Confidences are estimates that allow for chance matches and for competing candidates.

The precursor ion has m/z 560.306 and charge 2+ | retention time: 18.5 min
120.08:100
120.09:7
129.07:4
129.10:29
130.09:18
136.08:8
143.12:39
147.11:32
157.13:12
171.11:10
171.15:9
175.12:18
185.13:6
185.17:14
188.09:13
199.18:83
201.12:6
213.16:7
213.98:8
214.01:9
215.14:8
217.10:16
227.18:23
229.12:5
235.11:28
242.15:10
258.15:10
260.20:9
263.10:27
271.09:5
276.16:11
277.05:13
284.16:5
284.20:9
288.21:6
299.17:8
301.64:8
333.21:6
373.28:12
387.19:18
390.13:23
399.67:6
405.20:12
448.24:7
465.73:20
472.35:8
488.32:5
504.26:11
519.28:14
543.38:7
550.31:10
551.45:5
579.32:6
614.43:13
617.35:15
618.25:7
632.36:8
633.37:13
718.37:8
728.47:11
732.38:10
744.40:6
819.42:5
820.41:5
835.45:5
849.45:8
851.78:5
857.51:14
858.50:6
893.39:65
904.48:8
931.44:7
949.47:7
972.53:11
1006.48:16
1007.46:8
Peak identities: imm F 120.08, y1-18 129.10, y1-17 130.09, y1 147.11, a2 235.11, AAV internal 242.15, y2 260.20, b2 263.10, AVL internal 284.20, y3 373.28, y4 472.35, y5 543.38, y6 614.43, y7 728.47, y8 857.51, y9 972.53
Potential peptides:
1) FDENAAVLIK | 65%
2) FDENAAVIIK | 35%

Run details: Peptides were generated by digestion with trypsin. MS2 spectra: HCD, acquired on Q Exactive HF.